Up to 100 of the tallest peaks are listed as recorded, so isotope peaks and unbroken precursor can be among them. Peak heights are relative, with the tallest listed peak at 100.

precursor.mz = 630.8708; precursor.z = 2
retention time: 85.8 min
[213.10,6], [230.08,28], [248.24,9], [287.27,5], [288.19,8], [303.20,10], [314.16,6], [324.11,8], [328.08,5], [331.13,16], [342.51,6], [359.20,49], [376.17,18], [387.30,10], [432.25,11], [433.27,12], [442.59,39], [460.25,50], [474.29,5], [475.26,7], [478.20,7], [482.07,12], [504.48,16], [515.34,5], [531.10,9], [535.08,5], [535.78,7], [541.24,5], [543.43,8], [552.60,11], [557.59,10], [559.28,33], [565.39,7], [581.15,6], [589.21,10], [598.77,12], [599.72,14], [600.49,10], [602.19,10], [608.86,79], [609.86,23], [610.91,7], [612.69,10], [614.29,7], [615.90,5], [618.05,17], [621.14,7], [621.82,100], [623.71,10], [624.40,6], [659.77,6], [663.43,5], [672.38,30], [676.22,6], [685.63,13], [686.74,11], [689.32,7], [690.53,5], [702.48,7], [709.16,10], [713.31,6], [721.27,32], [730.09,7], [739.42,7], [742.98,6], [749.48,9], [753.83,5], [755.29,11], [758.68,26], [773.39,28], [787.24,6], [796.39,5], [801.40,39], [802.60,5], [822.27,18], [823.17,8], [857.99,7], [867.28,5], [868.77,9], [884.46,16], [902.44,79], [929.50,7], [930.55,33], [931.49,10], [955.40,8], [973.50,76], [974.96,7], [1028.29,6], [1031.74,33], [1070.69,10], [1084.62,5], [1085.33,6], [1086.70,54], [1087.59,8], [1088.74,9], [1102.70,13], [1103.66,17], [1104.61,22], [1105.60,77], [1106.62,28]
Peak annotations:
mz,ion
288.19,y2 +IR
359.20,y3 +A
589.21,y5 +TE
702.48,y6 +L
801.40,y7 +V
930.55,y8 +E
331.13,b1 +[TMT6plex]-T
460.25,b2 +E
559.28,b3 +V
672.38,b4 +L
773.39,b5 +T
902.44,b6 +E
973.50,b7 +A
1086.70,b8 +I
541.24,b3-18
884.46,b6-18
955.40,b7-18
303.20,a1
432.25,a2
621.82,precursor-18^2
802.60,y7 isotope
931.49,y8 isotope
1087.59,b8 isotope
Candidates, best first:
* [TMT6plex]-TEVLTEAIR (0.99)
Modified residues: a TMT 6/10/11-plex tag on the N-terminus; Mass error: -1.4 ppm; From protein: DNA helicase (PAPYR_892, A0ABQ8UX00); Organism: Paratrimastix pyriformis; Precursor neutral mass: 1259.727 Da; Stretches of unproven order: none

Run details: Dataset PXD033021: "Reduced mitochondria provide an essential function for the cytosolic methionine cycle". Species: Paratrimastix pyriformis. Recorded for this sample: material: cells; tmt channels: differential centrifugation subcellular fractions (LOPIT). The peptides come from proteins digested with trypsin. Fragmentation: CID; instrument: Orbitrap Fusion. MS2 resolution: low (0.5 m/z tolerance).